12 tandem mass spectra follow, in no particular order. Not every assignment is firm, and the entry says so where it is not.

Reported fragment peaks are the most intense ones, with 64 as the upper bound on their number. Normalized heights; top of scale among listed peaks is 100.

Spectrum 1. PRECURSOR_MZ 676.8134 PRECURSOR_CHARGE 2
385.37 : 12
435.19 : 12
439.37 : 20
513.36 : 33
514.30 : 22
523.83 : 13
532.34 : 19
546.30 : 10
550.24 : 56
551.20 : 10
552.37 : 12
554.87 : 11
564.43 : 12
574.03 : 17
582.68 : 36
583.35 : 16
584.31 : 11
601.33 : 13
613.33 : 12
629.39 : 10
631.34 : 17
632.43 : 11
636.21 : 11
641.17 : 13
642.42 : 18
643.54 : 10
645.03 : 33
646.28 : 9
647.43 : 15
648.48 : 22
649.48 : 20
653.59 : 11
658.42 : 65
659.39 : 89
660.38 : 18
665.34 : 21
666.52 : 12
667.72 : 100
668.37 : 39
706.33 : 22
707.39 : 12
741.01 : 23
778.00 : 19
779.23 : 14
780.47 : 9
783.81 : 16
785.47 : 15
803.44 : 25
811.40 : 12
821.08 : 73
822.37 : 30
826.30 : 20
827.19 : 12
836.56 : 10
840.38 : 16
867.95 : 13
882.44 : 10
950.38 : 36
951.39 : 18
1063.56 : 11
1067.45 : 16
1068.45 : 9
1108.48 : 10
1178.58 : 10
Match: GMTLEDGVDLM(ox)R (firm, 99%)
Peak annotations: 667.72 precursor-H2O++; 821.08 y7; 550.24 y4; 582.68 y10++; 950.38 y8; 803.44 b8 or y7-H2O; 648.48 y11++; 706.33 y6; 532.34 b5 or y9++; 951.39 y8 iso1; 631.34 y5-H2O; 647.43 b6; 707.39 y6 iso1; 435.19 y3; 1063.56 y9; 1178.58 b11; 551.20 y4 iso1

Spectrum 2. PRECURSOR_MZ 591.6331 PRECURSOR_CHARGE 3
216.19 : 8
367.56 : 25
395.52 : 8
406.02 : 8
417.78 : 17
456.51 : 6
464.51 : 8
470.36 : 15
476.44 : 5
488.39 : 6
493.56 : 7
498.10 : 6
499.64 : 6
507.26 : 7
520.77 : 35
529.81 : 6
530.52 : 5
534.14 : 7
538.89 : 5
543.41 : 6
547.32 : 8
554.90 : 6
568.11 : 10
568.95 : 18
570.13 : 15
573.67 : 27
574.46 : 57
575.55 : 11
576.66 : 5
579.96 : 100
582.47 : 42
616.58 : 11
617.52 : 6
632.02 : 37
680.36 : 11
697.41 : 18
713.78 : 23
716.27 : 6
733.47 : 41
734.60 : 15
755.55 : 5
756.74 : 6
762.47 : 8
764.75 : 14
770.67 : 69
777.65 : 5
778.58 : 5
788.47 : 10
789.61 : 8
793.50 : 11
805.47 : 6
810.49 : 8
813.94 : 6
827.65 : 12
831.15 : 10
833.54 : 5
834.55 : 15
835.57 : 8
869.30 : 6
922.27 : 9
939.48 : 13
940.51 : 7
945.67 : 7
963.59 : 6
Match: TNNYGFLETPYQVVK (good, 90%)
Peak annotations: 770.67 y13-H2O++; 733.47 y6; 632.02 y11-H2O++; 520.77 b9++; 367.56 y6++; 697.41 b6; 417.78 y7++; 470.36 b8++; 834.55 y7; 734.60 y6 iso1; 764.75 b13++; 939.48 b8; 827.65 y14-H2O++; 680.36 b6-NH3; 835.57 y7 iso1; 216.19 b2; 810.49 b7; 940.51 b8 iso1; 813.94 b14++; 963.59 y8; 538.89 y9++

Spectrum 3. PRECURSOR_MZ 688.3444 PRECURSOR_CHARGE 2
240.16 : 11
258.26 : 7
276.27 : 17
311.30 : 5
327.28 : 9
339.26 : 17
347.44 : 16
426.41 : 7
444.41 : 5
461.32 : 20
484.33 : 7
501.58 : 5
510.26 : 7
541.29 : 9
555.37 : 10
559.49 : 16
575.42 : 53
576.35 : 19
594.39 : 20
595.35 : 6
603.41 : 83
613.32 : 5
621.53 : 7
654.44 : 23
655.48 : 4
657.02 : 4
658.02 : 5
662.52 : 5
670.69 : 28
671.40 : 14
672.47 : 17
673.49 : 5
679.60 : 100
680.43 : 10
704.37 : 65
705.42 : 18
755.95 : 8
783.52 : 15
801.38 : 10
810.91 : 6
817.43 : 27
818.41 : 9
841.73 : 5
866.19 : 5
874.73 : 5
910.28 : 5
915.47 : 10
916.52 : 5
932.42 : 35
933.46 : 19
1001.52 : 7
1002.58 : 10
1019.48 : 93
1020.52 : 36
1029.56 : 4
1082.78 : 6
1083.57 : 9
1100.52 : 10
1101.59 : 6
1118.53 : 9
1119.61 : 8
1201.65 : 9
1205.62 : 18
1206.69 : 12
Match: AVSVSDLENNATR (firm, 99%)
Peak annotations: 679.60 precursor-H2O++; 1019.48 y9; 603.41 y11++; 704.37 y6; 575.42 y5; 1020.52 y9 iso1; 932.42 y8; 817.43 y7; 654.44 b7-H2O; 461.32 y4; 576.35 y5 iso1; 933.46 y8 iso1; 705.42 y6 iso1; 1205.62 y11; 672.47 b7; 339.26 b4-H2O; 276.27 y2; 559.49 b6; 347.44 y3; 783.52 b8-H2O; 1206.69 y11 iso1; 240.16 b3-H2O; 1002.58 y9-NH3; 1100.52 b11; 915.47 b9; 801.38 b8; 818.41 y7 iso1; 1201.65 b12; 541.29 b6-H2O; 1118.53 y10; 1083.57 b11-NH3; 1119.61 y10 iso1; 510.26 y9++; 426.41 b5-H2O; 444.41 b5; 673.49 b7 iso1; 916.52 b9 iso1; 655.48 b7-H2O iso1; 1029.56 b10

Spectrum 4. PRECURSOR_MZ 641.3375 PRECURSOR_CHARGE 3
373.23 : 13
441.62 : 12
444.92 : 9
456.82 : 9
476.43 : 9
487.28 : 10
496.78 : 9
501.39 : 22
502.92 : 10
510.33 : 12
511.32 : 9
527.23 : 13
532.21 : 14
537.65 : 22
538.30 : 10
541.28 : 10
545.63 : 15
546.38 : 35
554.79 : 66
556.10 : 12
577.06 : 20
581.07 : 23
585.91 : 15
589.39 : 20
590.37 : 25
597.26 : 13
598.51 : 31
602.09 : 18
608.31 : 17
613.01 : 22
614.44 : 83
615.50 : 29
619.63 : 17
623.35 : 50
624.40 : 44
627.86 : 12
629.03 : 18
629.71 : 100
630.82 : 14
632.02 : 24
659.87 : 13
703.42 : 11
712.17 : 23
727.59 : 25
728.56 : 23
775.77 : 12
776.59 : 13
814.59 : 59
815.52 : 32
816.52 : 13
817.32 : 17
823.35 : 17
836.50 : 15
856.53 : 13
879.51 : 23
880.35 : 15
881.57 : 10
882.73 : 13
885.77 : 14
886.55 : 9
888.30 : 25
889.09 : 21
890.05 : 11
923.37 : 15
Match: SANERDYSNASIIQIIK (firm, 99%)
Peak annotations: 614.44 y5; 554.79 b10++; 814.59 y7; 815.52 y7 iso1; 598.51 b11++; 615.50 y5 iso1; 727.59 y6; 501.39 y4; 923.37 b8; 836.50 b7; 373.23 y3; 882.73 y15++

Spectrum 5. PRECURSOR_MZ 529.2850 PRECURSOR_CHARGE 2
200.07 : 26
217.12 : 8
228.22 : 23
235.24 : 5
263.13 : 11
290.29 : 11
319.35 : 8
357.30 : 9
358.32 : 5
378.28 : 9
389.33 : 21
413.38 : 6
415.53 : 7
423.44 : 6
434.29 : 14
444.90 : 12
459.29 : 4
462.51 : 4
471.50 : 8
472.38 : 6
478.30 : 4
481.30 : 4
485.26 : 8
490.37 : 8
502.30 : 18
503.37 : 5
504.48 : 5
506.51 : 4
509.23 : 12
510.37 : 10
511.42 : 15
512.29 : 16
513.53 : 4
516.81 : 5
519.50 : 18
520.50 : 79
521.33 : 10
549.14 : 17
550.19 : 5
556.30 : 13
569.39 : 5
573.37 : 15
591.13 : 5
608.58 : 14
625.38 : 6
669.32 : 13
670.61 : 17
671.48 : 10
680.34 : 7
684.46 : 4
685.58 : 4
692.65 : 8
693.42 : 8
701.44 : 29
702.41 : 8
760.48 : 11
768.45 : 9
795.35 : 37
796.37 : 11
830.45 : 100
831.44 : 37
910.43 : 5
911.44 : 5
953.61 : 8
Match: NIEQAIVDR (firm, 99%)
Peak annotations: 830.45 y7; 520.50 precursor-H2O++; 831.44 y7 iso1; 701.44 y6; 200.07 a2; 228.22 b2; 389.33 y3; 502.30 y4; 573.37 y5; 669.32 b6; 556.30 b5; 290.29 y2; 768.45 b7; 357.30 b3; 702.41 y6 iso1; 503.37 y4 iso1; 684.46 y6-NH3

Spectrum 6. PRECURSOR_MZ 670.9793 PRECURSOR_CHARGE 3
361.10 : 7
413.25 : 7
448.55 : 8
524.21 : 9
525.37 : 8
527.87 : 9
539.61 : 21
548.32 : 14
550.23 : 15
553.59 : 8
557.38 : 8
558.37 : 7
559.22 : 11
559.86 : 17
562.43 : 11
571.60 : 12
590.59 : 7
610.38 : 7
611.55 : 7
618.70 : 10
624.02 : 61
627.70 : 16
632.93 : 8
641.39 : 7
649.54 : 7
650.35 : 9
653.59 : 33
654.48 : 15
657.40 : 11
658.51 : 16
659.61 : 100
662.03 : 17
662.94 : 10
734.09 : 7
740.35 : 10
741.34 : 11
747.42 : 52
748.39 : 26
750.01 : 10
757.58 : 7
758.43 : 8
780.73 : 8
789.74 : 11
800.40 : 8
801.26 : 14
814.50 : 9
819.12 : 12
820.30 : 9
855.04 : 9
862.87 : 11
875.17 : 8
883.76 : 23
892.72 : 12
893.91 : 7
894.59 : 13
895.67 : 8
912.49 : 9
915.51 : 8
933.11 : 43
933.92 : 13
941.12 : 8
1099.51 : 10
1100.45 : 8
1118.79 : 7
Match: LNEGDEVMQTFAQNMGVK (good, 90%)
Peak annotations: 659.61 b12-H2O++; 624.02 b11-H2O++; 747.42 y7; 933.11 b17++; 748.39 y7 iso1; 883.76 b16++ or y16-H2O++; 658.51 b6 or y6-H2O; 548.32 y5; 894.59 y8; 892.72 y16++; 559.22 b10++; 562.43 y10++; 789.74 b14++; 1099.51 b10-H2O; 740.35 b7-NH3; 855.04 b15++; 895.67 y8 iso1; 632.93 b11++; 1100.45 b10-H2O iso1; 757.58 b7; 641.39 b6-NH3

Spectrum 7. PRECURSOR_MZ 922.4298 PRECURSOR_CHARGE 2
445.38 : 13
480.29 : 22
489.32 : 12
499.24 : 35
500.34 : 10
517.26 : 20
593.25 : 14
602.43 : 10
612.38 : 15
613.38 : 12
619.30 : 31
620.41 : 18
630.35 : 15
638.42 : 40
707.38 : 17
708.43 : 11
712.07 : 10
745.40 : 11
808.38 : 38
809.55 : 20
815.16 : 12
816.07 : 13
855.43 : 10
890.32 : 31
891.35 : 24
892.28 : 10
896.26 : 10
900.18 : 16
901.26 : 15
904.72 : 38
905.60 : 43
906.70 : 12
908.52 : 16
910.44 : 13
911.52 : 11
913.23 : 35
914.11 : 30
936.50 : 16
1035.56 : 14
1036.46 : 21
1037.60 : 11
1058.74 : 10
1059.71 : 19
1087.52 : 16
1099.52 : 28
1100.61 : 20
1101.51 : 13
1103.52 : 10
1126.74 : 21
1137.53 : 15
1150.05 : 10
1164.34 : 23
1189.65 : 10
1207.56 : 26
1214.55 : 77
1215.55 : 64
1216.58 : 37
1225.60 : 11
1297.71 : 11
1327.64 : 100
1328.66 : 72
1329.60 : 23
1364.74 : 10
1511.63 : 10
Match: SDNTVIDYQTNLM(ox)WK (firm, 99%)
Peak annotations: 1327.64 y10; 1214.55 y9; 1328.66 y10 iso1; 1215.55 y9 iso1; 808.38 y6; 913.23 precursor-H2O++; 499.24 b5-H2O; 890.32 b8-H2O; 1099.52 y8; 480.29 y3; 1036.46 b9; 517.26 b5; 809.55 y6 iso1; 1100.61 y8 iso1; 707.38 y5; 908.52 b8; 936.50 y7; 1137.53 b10; 612.38 b6-H2O; 630.35 b6; 593.25 y4; 489.32 a5; 745.40 b7; 1037.60 b9 iso1; 1364.74 b12; 1511.63 b13; 500.34 b5-H2O iso1

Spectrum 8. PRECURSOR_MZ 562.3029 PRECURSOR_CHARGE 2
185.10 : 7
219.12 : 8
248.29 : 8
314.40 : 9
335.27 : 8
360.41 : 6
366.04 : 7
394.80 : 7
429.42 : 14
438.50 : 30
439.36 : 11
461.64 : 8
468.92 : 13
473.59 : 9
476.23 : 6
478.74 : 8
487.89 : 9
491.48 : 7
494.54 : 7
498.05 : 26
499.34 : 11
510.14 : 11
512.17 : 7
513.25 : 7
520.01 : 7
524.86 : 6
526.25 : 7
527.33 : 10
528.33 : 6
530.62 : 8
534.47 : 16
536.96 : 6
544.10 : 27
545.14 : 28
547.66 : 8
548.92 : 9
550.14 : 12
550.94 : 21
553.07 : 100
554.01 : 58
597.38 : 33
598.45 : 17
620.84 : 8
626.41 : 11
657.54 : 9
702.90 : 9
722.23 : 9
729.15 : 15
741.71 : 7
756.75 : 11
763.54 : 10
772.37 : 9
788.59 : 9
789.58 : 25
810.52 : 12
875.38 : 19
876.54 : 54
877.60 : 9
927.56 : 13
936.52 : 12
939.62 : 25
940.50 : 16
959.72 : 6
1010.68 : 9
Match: IAENVVYSTK (firm, 99%)
Peak annotations: 553.07 precursor-H2O++; 876.54 b8; 597.38 y5; 939.62 y8; 789.58 b7; 598.45 y5 iso1; 940.50 y8 iso1; 810.52 y7; 626.41 b6; 499.34 a5; 527.33 b5; 772.37 b7-NH3; 1010.68 y9; 877.60 b8 iso1; 335.27 y3; 248.29 y2; 185.10 b2

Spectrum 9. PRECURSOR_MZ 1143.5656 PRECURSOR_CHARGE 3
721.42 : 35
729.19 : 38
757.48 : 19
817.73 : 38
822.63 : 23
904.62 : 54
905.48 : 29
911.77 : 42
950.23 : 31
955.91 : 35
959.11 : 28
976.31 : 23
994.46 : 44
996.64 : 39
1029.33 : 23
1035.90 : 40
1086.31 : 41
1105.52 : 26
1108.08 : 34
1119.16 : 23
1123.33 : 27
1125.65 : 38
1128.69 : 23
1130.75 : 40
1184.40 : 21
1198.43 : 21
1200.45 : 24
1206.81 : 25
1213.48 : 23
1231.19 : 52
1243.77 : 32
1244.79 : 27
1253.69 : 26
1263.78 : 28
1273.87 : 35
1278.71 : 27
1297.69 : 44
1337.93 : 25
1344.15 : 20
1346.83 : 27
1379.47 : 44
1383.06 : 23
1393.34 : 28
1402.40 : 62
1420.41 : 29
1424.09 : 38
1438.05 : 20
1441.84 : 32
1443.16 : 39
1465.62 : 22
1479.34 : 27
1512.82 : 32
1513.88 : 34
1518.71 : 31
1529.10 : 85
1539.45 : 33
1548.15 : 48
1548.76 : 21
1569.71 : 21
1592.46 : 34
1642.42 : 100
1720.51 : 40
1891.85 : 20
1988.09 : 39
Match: DLAGNGVVESSNNQAIDTMAPTLIISDDNVGAVK (good, 90%)
Peak annotations: 904.62 y9; 1548.15 b31-H2O++; 994.46 b20++; 1130.75 y11; 1988.09 b20; 817.73 y8; 1125.65 b12-H2O; 1513.88 y15 iso1; 1592.46 b32++; 1243.77 y12; 1441.84 y14; 1512.82 y15; 950.23 b19-H2O++; 905.48 y9 iso1; 959.11 b19++; 1244.79 y12 iso1; 1206.81 b24++; 822.63 y16++; 1569.71 b16

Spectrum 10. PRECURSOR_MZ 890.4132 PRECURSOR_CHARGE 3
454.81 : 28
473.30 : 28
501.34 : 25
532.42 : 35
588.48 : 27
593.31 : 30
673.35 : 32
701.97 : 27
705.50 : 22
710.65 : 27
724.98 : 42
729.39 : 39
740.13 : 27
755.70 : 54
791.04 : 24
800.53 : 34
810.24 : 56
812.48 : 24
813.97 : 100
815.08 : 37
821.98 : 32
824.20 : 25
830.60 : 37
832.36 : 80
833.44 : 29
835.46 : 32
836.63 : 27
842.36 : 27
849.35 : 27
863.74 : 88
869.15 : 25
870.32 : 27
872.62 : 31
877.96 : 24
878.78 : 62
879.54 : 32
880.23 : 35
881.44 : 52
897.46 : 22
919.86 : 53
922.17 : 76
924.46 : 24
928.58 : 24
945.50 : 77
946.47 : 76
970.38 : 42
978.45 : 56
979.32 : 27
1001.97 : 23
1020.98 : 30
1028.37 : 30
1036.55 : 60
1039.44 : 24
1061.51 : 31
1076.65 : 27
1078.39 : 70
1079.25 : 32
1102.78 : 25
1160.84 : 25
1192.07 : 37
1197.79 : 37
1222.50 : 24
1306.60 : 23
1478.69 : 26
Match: INTTAVDLSNMGM(ox)GGFVINGENAGDR (fair, 65%); else INTTAVDLSNM(ox)GMGGFVINGENAGDR (speculative, 25%)
Peak annotations for the leading candidate: 832.36 y8; 945.50 y9; 755.70 y15++; 919.86 b18++; 532.42 y5; 833.44 y8 iso1; 473.30 y9++ or a5; 740.13 b15++; 1478.69 b15; 501.34 b5; 869.15 y17-H2O++; 1160.84 b11; 928.58 y9-NH3; 877.96 y17++; 897.46 b9-H2O

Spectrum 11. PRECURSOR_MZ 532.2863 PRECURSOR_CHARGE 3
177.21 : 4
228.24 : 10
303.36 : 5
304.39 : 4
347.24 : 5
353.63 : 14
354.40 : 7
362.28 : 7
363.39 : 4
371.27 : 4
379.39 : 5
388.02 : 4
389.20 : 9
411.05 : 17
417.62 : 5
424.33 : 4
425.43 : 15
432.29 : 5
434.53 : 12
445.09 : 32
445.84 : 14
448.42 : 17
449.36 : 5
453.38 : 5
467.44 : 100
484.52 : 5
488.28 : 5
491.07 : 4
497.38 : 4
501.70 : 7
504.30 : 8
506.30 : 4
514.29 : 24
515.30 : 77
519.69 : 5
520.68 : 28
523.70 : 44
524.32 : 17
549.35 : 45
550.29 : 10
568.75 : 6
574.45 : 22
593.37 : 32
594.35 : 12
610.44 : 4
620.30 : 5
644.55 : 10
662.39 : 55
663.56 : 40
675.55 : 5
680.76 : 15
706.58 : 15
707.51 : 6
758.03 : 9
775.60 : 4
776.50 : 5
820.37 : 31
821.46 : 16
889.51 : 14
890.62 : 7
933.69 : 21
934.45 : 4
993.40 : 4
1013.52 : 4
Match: HNLDIINILTDDAK (good, 90%)
Peak annotations: 467.44 b8++; 662.39 y6; 549.35 y5; 523.70 b9++; 445.09 y8++; 593.37 b5; 820.37 b7; 574.45 b10++; 933.69 b8; 411.05 b7++; 448.42 y4; 821.46 b7 iso1; 706.58 b6; 353.63 b6++; 889.51 y8; 594.35 b5 iso1; 550.29 y5 iso1; 644.55 y6-H2O; 890.62 y8 iso1; 707.51 b6 iso1; 347.24 b3-H2O; 449.36 y4 iso1; 775.60 y7

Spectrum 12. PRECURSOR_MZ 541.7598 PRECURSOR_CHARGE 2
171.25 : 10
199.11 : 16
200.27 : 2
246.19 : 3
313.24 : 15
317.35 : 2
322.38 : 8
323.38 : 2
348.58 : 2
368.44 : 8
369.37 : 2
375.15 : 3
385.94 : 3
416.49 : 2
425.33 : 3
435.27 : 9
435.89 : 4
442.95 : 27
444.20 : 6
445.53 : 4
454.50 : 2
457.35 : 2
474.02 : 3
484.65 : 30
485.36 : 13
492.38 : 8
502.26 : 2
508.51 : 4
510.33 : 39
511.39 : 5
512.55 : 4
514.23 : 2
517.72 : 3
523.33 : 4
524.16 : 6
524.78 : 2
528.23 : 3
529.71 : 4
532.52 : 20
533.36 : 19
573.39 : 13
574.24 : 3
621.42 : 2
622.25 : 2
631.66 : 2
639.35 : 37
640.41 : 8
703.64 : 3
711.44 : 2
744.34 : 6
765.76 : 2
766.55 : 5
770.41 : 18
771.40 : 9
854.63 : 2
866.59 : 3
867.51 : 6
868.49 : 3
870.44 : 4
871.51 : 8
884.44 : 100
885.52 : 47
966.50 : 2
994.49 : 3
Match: VVNMEGMFR (firm, 99%)
Peak annotations: 884.44 y7; 885.52 y7 iso1; 510.33 y4; 639.35 y5; 442.95 y7++; 532.52 precursor-H2O++; 770.41 y6; 199.11 b2; 313.24 b3; 573.39 b5; 171.25 a2; 771.40 y6 iso1; 435.27 y3-H2O; 640.41 y5 iso1; 322.38 y2; 744.34 b7-NH3; 867.51 y7-NH3; 511.39 y4 iso1; 574.24 b5 iso1; 868.49 y7-NH3 iso1; 621.42 y5-H2O; 622.25 y5-NH3; 966.50 y8-NH3

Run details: Organisms in this study: Bathymodiolus thermophilus and Bathymodiolus azoricus. Sample details: material: gill tissue. The proteins underwent trypsin digestion. Fragments were measured at unit resolution, so match them within 0.5 m/z.